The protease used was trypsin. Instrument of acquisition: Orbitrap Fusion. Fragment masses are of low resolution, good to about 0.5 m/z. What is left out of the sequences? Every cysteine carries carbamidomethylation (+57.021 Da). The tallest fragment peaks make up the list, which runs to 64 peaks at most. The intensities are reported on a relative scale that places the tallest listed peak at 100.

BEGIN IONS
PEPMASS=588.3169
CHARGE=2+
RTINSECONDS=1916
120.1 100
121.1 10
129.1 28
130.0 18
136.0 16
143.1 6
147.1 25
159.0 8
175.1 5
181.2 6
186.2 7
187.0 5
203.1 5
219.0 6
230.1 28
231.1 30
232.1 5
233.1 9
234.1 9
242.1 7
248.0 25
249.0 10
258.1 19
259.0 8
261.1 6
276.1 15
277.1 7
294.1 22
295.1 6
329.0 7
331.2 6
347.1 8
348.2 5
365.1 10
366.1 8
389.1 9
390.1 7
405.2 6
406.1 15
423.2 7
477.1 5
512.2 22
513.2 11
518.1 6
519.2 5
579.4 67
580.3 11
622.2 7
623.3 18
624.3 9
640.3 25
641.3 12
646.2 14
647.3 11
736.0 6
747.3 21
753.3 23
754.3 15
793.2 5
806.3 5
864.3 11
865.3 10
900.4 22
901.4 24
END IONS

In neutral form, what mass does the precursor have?
Computed: 1174.619 Da. Method: (m/z − 1.00728) × 2.

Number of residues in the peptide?
Peptide length = 9 residues.

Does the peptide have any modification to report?
The answer is no.

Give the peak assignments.
147.1 y1 +K; 294.1 y2 +F; 365.1 y3 +A; 512.2 y4 +F; 640.3 y5 +Q; 753.3 y6 +L; 900.4 y7 +F; 276.1 b2 +QF; 423.2 b3 +F; 129.1 y1-H2O; 347.1 y3-H2O; 623.3 y5-NH3; 258.1 b2-H2O; 405.2 b3-H2O; 406.1 b3-NH3; 646.2 b5-H2O; 864.3 b7-H2O; 248.0 a2; 579.4 p-H2O++; 120.1 Imm-F; 624.3 y5-NH3 isotope; 641.3 y5 isotope

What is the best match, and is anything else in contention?
QFFLQFAFK - very strong

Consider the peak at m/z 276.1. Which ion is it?
The m/z 276.1 peak is b2, meaning the first 2 residues (QF), charge 1+.